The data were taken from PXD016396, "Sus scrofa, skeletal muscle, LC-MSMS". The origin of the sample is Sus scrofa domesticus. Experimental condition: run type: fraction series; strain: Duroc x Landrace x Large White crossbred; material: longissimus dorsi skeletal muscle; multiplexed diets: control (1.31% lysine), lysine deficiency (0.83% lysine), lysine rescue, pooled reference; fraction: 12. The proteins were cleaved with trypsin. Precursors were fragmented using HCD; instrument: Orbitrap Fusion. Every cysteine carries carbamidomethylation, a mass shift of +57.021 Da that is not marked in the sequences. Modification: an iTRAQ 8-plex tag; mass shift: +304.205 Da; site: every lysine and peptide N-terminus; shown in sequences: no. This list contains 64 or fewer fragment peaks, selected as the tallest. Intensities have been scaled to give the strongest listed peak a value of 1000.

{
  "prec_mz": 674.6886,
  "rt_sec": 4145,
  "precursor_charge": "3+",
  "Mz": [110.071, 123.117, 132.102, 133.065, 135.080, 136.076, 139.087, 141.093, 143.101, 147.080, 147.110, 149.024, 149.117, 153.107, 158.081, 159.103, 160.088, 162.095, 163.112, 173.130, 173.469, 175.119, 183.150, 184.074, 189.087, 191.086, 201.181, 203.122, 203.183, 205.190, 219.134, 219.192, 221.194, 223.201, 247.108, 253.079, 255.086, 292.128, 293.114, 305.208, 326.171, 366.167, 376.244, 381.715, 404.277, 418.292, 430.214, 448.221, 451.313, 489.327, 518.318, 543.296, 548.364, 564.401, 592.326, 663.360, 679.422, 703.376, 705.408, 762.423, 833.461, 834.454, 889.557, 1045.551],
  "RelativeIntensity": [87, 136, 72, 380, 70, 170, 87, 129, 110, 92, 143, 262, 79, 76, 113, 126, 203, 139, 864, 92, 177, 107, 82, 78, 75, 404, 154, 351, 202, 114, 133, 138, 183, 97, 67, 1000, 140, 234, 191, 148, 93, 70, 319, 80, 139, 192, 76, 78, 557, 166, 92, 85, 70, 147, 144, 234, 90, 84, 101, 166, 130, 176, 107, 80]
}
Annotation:
mz,ion
132.102,y(1)
219.134,y(2)
376.244,b(1)
489.327,b(2)
548.364,a(3)
705.408,b(4)
834.454,b(5)
Best match: AISEELDNALNDITSL
Posterior probability: 90%
Runners-up: none close
Mods: only the fixed ones
Calculated monoisotopic mass: 2021.0471 Da
Error: -1.6 ppm
Matched intensity: 9%
Backbone bonds with an ion: 6 of 15
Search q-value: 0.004
Protein: Tropomyosin 2 (TPM2, A0A8D0ZN20)
Protein positions: 344-359
Precursor neutral mass: 2021.044 Da
Order taken from the database: S3-E4, L6-T14